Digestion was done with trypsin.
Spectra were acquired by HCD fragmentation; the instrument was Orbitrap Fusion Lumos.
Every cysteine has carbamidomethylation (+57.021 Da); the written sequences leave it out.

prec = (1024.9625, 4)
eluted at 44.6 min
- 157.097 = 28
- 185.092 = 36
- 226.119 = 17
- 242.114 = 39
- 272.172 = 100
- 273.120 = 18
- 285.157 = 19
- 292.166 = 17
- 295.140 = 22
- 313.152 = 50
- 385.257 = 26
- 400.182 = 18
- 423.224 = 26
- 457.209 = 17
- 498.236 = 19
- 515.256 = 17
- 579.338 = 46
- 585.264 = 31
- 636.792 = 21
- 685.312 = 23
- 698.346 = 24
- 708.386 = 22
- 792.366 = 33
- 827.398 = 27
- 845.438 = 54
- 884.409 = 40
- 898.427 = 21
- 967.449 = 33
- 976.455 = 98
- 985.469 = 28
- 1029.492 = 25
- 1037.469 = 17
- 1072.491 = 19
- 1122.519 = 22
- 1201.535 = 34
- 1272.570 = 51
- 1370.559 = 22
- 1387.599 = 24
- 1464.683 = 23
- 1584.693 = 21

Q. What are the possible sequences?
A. SPGASGQLEASSPSQGSVEYKPSPSPVDAGDS(+79.97)DHEGHIPR
Probability correct: 0.99

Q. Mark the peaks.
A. 272.172 -> y2 +PR, 385.257 -> y3 +I, 579.338 -> y5 +GH, 708.386 -> y6 +E, 845.438 -> y7 +H, 423.224 -> y7²⁺, 1370.559 -> y12, 185.092 -> b2 +SP, 242.114 -> b3 +G, 313.152 -> b4 +A, 400.182 -> b5 +S, 457.209 -> b6 +G, 585.264 -> b7 +Q, 698.346 -> b8 +L, 827.398 -> b9 +E, 898.427 -> b10 +A, 985.469 -> b11 +S, 1072.491 -> b12 +S, 1029.492 -> y9-H3PO4, 1201.535 -> y11-H3PO4, 1272.570 -> y12-H3PO4, 636.792 -> y12-H3PO4²⁺, 1387.599 -> y13-H3PO4, 792.366 -> y15-H3PO4²⁺, 884.409 -> y17-H3PO4²⁺, 976.455 -> y19-H3PO4²⁺, 295.140 -> b4-H2O, 967.449 -> b11-H2O, 157.097 -> a2, 285.157 -> a4, 226.119 -> PGA internal, 273.120 -> SGQ internal, 292.166 -> YK internal, 498.236 -> PGASGQ internal

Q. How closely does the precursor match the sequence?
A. A theoretical m/z of 1024.9594 puts the error at +3.1 ppm.

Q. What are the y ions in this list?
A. y2, y3, y5, y6, y7 and y12.

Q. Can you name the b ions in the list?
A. b2, b3, b4, b5, b6, b7, b8, b9, b10, b11 and b12.

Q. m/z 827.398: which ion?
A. m/z 827.398 corresponds to b9, i.e. the first 9 residues (SPGASGQLE), charge 1+.